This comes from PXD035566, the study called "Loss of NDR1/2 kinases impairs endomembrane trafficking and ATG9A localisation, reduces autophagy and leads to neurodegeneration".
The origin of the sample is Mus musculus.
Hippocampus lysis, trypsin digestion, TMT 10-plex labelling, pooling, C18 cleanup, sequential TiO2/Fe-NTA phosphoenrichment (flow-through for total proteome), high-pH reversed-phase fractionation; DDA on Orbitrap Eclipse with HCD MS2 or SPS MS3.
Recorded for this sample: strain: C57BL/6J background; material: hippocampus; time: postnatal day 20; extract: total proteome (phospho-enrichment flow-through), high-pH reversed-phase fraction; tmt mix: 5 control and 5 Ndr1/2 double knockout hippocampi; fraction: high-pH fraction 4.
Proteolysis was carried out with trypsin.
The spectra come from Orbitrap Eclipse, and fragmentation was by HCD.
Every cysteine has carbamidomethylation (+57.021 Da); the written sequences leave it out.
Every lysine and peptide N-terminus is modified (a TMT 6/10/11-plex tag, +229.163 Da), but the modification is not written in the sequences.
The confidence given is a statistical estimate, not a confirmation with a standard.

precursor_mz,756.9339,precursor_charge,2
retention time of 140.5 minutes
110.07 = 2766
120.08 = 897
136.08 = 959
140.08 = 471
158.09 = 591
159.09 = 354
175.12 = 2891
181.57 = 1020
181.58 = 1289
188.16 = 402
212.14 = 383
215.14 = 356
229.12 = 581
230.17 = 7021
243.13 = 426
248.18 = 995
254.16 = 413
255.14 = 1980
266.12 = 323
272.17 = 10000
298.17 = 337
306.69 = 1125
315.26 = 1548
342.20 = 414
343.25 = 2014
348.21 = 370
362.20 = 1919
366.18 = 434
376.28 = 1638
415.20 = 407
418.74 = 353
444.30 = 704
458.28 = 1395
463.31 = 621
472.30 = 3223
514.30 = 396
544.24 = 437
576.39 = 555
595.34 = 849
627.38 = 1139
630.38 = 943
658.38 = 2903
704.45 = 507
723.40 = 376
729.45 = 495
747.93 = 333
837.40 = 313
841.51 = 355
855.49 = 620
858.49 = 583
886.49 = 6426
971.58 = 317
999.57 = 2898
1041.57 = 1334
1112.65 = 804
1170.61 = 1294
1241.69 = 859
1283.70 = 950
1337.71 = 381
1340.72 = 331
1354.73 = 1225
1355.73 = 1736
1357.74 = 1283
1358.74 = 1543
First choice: LEWVEIIEPR (firm)
Modified residues: only the fixed ones
Molecular formula: C68[13C]4H114N15[15N]O19
Mass error: -1.2 ppm
Intensity explained: 65%
Bonds covered: 8 of 9
Species: Mus musculus
Measured neutral mass: 1511.853 Da
Explained peaks: 158.09 [y1-17] | 159.09 [immonium W] | 175.12 [y1] | 215.14 [int. EI-28] | 229.12 [int. VE] | 230.17 [intact tag] | 243.13 [int. EI] | 254.16 [y2-18] | 255.14 [y2-17] | 272.17 [y2] | 315.26 [a1] | 342.20 [int. VEI] | 343.25 [b1] | 415.20 [int. EWV] | 444.30 [a2] | 472.30 [b2] | 514.30 [y4] | 544.24 [int. EWVE] | 627.38 [y5] | 630.38 [a3] | 658.38 [b3] | 747.93 [prec-18^2] | 855.49 [y7] | 858.49 [a5] | 886.49 [b5] | 971.58 [a6] | 999.57 [b6] | 1041.57 [y8] | 1112.65 [b7] | 1170.61 [y9] | 1241.69 [b8]